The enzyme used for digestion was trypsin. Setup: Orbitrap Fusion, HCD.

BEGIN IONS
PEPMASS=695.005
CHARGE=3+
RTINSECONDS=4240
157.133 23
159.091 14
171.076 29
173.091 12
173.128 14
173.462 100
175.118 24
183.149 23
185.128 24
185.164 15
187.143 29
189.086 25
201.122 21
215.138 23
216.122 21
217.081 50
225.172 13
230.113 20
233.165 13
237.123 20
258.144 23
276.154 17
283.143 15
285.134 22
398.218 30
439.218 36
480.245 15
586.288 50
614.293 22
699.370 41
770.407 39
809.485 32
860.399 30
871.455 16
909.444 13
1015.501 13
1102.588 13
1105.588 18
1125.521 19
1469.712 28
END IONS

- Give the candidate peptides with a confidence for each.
  #1 TDLFHPLEDGSTALFYEK | confident, 99%

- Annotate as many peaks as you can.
  - y2, 276.15
- y3, 439.22
- y4, 586.29
- y5, 699.37
- y6, 770.41
- y7, 871.46
- y9, 1015.50
- y13, 1469.71
- b2, 217.08
- b5, 614.29
- b10, 1125.52
- y2-H2O, 258.14
- y4-NH3++, 285.13
- a2, 189.09
- int LFH, 398.22

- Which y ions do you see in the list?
  y2, y3, y4, y5, y6, y7, y9 and y13.